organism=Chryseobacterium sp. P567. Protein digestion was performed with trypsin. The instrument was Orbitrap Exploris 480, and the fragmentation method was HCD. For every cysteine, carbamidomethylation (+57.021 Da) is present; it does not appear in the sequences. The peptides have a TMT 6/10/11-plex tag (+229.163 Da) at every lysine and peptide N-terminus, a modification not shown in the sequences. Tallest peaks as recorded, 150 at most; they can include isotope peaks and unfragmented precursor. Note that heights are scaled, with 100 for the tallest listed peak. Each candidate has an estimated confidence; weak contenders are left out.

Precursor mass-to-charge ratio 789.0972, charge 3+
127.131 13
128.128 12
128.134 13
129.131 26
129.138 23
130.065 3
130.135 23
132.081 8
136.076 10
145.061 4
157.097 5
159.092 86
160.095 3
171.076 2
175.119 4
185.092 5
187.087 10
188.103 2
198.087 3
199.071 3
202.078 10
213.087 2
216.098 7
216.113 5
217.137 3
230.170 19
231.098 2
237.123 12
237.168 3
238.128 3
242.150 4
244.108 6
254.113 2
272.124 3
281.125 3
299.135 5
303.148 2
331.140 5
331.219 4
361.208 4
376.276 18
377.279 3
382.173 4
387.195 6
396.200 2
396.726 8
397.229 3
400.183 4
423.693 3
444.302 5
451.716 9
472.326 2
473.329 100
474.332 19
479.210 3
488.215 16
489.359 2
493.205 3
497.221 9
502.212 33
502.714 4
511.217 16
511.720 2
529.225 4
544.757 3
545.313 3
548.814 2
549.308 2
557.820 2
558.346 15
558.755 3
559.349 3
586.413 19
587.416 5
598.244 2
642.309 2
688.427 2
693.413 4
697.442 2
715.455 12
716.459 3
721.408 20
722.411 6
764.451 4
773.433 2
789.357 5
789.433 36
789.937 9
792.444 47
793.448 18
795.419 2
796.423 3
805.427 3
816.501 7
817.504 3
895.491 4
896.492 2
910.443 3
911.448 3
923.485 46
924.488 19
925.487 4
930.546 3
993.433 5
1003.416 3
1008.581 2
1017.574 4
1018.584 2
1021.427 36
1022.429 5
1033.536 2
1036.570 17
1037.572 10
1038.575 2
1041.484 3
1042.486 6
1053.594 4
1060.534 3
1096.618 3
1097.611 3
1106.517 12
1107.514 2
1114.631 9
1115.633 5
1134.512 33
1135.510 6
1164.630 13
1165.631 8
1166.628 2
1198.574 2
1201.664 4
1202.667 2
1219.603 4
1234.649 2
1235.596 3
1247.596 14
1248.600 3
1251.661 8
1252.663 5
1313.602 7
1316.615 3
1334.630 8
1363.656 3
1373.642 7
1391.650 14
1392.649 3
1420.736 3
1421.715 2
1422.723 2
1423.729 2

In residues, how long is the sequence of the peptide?
17 residues long.

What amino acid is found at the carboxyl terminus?
Residue: lysine (K).

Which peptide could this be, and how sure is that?
TLNYAMLQSPSNTELPK
Match probability: 99%
Other contenders: nothing close

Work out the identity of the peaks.
tag reporter 127.131, tag reporter 128.128, tag reporter 128.134, tag reporter 129.131, tag reporter 129.138, tag reporter 130.135, imm. Y 136.076, internal SP-CO 157.097, internal SP 185.092, internal QS-CO 188.103, internal QS-H2O 198.087, internal TE-H2O 213.087, internal QS 216.098, cleaved tag 230.170, internal TE 231.098, y(2)²⁺ 237.168, internal LQ 242.150, internal SPS-H2O 254.113, internal SPS 272.124, internal PSN-H2O 281.125, internal PSN 299.135, b(1) 331.219, y(1) 376.276, y(1) 13C 377.279, internal QSPS 400.183, b(2) 444.302, y(2) 473.329, y(2) 13C 474.332, internal PSNTE 529.225, y(8)-H2O²⁺ 548.814, y(8)-NH3²⁺ 549.308, y(8)²⁺ 557.820, b(3) 558.346, b(3) 13C 559.349, y(3) 586.413, y(3) 13C 587.416, internal PSNTEL 642.309, a(4) 693.413, y(4)-H2O 697.442, y(4) 715.455, y(4) 13C 716.459, b(4) 721.408, b(4) 13C 722.411, a(5) 764.451, b(5) 792.444, b(5) 13C 793.448, y(5) 816.501, y(5) 13C 817.504, a(6) 895.491, a(6) 13C 896.492, b(6) 923.485, b(6) 13C 924.488, b(6) 13C2 925.487, y(6) 930.546, a(7) 1008.581, y(7) 1017.574, y(7) 13C 1018.584, b(7) 1036.570, b(7) 13C 1037.572, b(7) 13C2 1038.575, y(8)-H2O 1096.618, y(8) 1114.631, y(8) 13C 1115.633, b(8) 1164.630, b(8) 13C 1165.631, b(8) 13C2 1166.628, y(9) 1201.664, y(9) 13C 1202.667, b(9) 1251.661, b(9) 13C 1252.663